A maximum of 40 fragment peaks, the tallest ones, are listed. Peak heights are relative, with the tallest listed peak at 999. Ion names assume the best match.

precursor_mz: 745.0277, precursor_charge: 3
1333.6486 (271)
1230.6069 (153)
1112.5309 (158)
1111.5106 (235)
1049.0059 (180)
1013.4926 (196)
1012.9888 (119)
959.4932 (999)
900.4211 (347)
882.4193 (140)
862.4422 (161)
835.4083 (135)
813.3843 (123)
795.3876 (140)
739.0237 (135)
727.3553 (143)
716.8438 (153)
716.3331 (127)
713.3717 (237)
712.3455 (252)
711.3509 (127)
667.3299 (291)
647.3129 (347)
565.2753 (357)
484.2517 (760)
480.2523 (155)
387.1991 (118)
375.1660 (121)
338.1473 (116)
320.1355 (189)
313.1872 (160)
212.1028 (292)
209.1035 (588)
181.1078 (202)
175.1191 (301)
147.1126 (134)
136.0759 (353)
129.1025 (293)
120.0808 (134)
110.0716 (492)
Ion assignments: 175.1191: y_1 +R, 387.1991: y_3 +PD, 484.2517: y_4 +P, 647.3129: y_5 +Y, 862.4422: y_7 +SK, 959.4932: y_8 +P, 480.2523: y_8²⁺, 1333.6486: y_11 +PNY, 667.3299: y_11²⁺, 1012.9888: y_18²⁺, 209.1035: b_2 +HA, 338.1473: b_3 +E, 565.2753: b_6 +GGI, 712.3455: b_7 +F, 813.3843: b_8 +T, 900.4211: b_9 +S, 1111.5106: b_11 +PN, 320.1355: b_3-H2O, 795.3876: b_8-H2O, 882.4193: b_9-H2O, 181.1078: a_2, 739.0237: precursor-H2O³⁺, 212.1028: int(PN), 313.1872: int(PSK), 375.1660: int(PNY), 110.0716: imm H, 120.0808: imm F, 136.0759: imm Y, 1013.4926: y_18²⁺ isotope
Best candidate: HAEGGIFTSPNYPSKYPPDR
Estimated confidence: 99%
Modified residues: none | Elemental formula: C101H145N27O31 | Explained intensity: 81% | Cleavages seen: 13 of 19 | Order taken from the database: H1-A2, G4-I6, P10-N11, S14-K15, P18-D19

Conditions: Recorded for this sample: run type: standard. Fragmentation mode: HCD. The peptides are synthetic standards.